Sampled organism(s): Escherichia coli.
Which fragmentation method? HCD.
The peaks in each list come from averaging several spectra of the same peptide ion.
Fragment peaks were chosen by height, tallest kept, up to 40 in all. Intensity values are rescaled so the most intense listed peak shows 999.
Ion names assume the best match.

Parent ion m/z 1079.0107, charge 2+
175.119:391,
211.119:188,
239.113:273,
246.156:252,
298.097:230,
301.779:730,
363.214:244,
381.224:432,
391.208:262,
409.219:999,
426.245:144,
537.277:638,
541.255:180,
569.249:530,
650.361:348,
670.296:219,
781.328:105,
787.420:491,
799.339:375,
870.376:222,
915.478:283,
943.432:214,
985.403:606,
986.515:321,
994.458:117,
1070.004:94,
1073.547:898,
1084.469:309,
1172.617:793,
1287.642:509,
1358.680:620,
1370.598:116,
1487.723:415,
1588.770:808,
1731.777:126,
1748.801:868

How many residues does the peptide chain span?
It has 19 residues.

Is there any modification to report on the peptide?
Yes. Modification entry: carbamidomethylation on C5.

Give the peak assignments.
175.119 [y(1)+], 246.156 [y(2)+], 537.277 [y(4)+], 650.361 [y(5)+], 787.420 [y(6)+], 915.478 [y(7)+], 986.515 [y(8)+], 1073.547 [y(9)+], 1172.617 [y(10)+], 1287.642 [y(11)+], 1358.680 [y(12)+], 1487.723 [y(13)+], 1588.770 [y(14)+], 943.432 [y(16)++], 409.219 [b(4)+], 569.249 [b(5)+], 670.296 [b(6)+], 799.339 [b(7)+], 870.376 [b(8)+], 985.403 [b(9)+], 1084.469 [b(10)+], 1370.598 [b(13)+], 1748.801 [b(16)+], 391.208 [b(4)-H2O+], 781.328 [b(7)-H2O+], 1731.777 [b(16)-NH3+], 381.224 [a(4)+], 541.255 [a(5)+], 1070.004 [p-H2O++], 211.119 [int(TH-CO)], 239.113 [int(TH)], 298.097 [int(HC[Carbamidomethyl])]

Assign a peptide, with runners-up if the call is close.
VATHC[Carbamidomethyl]TEADVSAQHIQYAR (prob. 0.99)